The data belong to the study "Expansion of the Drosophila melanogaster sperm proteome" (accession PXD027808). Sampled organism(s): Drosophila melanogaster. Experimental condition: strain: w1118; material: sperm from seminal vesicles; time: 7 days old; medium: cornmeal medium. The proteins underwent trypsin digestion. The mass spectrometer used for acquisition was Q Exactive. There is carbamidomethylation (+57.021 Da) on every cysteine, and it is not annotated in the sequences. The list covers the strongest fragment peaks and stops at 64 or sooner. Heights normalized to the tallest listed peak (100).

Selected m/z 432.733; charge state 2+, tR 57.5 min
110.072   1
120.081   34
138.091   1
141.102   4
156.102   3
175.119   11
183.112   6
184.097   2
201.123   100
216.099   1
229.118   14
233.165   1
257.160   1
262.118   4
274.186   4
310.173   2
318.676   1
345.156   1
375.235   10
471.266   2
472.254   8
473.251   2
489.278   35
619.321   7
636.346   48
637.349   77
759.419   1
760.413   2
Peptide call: DLFNTVR, firm, 99%
Modifications: none
Formula: C38H61N11O12
Bond coverage: 5 of 6
Interpreted peaks:
110.072   1 "?"
120.081   34 "imm(F)"
138.091   1 "?"
141.102   4 "?"
156.102   3 "?"
175.119   11 "y1"
183.112   6 "?"
184.097   2 "?"
201.123   100 "a2"
216.099   1 "int(NT)"
229.118   14 "b2"
233.165   1 "?"
257.160   1 "y2-NH3"
262.118   4 "int(FN)"
274.186   4 "y2"
310.173   2 "?"
318.676   1 "y5²⁺"
345.156   1 "?"
375.235   10 "y3"
471.266   2 "y4-H2O"
472.254   8 "y4-NH3"
473.251   2 "?"
489.278   35 "y4"
619.321   7 "y5-NH3"
636.346   48 "y5"
637.349   77 "?"
759.419   1 "?"
760.413   2 "?"